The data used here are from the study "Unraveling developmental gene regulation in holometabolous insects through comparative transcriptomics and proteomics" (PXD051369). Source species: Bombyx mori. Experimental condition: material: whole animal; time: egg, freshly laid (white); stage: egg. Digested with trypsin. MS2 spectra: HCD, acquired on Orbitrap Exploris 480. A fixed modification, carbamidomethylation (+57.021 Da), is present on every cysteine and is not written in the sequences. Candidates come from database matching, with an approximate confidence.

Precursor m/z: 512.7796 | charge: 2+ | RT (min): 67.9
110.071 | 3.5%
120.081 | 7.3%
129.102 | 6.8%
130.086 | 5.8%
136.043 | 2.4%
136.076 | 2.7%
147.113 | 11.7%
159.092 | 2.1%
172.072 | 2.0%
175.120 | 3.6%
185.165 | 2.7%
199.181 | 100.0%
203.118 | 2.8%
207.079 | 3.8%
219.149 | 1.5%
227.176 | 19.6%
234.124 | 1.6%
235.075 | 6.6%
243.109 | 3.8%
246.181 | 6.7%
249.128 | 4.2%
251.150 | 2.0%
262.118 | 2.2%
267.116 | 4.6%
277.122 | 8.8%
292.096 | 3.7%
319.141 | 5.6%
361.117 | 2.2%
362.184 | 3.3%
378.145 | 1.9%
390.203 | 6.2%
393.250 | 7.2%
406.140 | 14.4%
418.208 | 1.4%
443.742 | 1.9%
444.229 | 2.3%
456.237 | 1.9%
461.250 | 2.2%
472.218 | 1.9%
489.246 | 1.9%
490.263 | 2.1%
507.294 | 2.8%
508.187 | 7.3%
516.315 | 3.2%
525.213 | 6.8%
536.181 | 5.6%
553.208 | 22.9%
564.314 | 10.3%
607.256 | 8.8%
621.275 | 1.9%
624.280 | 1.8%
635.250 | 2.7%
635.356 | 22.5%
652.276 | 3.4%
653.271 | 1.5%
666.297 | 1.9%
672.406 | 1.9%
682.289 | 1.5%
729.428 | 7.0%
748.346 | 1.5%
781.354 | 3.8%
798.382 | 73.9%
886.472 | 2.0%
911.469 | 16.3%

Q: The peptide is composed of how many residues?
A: Peptide length = 9 residues.

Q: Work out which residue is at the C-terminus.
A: Lysine [K].

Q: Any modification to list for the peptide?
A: Yes, the following: dioxidation on M3.

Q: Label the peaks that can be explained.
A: 120.081 -> F immonium | 129.102 -> y_1-H2O | 130.086 -> y_1-NH3 | 147.113 -> y_1 | 172.072 -> int. GN | 199.181 -> a_2 | 207.079 -> int. M[Dioxidation]A-CO | 227.176 -> b_2 | 234.124 -> int. NF-CO | 235.075 -> int. M[Dioxidation]A | 243.109 -> int. AGN | 246.181 -> y_2 | 249.128 -> int. IM[Dioxidation]-CO | 262.118 -> int. NF | 277.122 -> int. IM[Dioxidation] | 292.096 -> int. M[Dioxidation]AG | 319.141 -> int. GNF | 390.203 -> b_3 | 393.250 -> y_3 | 406.140 -> int. M[Dioxidation]AGN | 418.208 -> int. GNFV | 456.237 -> y_8 2+ | 490.263 -> y_4-NH3 | 507.294 -> y_4 | 564.314 -> y_5 | 635.356 -> y_6 | 781.354 -> y_7-NH3 | 798.382 -> y_7 | 911.469 -> y_8

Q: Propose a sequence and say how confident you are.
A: LIM[Dioxidation]AGNFVK
Probability correct: 0.90

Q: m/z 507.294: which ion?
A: m/z 507.294 is assigned as y_4, that is, the last 4 residues (NFVK), charge 1+.